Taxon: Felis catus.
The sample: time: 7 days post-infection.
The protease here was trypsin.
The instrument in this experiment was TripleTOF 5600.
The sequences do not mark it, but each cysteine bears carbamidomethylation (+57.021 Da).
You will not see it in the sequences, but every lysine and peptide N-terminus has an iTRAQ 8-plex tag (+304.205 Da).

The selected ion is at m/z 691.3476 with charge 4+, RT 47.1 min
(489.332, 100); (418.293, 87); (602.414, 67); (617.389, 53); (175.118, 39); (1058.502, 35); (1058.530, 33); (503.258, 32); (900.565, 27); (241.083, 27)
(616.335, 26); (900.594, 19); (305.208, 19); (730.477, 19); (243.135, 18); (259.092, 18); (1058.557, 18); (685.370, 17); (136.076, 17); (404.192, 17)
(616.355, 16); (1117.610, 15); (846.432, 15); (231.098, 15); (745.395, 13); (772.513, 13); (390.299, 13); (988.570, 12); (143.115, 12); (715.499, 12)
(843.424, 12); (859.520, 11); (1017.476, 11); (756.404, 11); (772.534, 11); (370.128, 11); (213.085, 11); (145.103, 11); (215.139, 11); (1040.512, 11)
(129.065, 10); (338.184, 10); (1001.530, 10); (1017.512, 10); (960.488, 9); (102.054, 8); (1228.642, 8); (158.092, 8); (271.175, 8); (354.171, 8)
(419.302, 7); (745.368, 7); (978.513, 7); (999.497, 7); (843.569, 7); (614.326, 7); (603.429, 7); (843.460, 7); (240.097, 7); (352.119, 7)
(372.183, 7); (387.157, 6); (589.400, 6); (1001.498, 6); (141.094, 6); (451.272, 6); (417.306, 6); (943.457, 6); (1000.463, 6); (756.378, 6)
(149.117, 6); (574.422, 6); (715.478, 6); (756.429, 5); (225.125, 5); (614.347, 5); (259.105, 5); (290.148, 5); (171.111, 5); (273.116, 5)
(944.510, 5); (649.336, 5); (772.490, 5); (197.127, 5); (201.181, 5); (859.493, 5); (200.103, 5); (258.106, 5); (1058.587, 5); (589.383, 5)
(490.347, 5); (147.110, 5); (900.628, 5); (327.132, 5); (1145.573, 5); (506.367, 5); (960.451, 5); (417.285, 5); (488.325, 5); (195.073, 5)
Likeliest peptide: IAQLEEELEEEQGNTELVNDR, very high
Formula: C108[13C]7H188N31[15N]O46; Calculated monoisotopic mass: 2761.3561 Da; Precursor mass error: +1.9 ppm; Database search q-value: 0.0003; Protein: Myosin-9 (MYH9, A0ABI7YXZ1); Precursor neutral mass: 2761.361 Da; Order taken from the database: L8-E11
Peak assignments:
175.118 → y1
290.148 → y2
404.192 → y3
503.258 → y4
616.335 → y5
745.395 → y6
846.432 → y7
960.488 → y8
1017.512 → y9
1145.573 → y10
418.293 → b1
489.332 → b2
617.389 → b3
730.477 → b4
859.520 → b5
988.570 → b6
1117.610 → b7
158.092 → y1-NH3
273.116 → y2-NH3
387.157 → y3-NH3
943.457 → y8-NH3
999.497 → y9-H2O
1000.463 → y9-NH3
390.299 → a1
589.400 → a3
200.103 → internal AQ
213.085 → internal TE-H2O
215.139 → internal LE-CO
225.125 → internal LE-H2O
231.098 → internal TE
240.097 → internal EQ-H2O
241.083 → internal EE-H2O
243.135 → internal LE
258.106 → internal EQ
259.092 → internal EE
102.054 → E immonium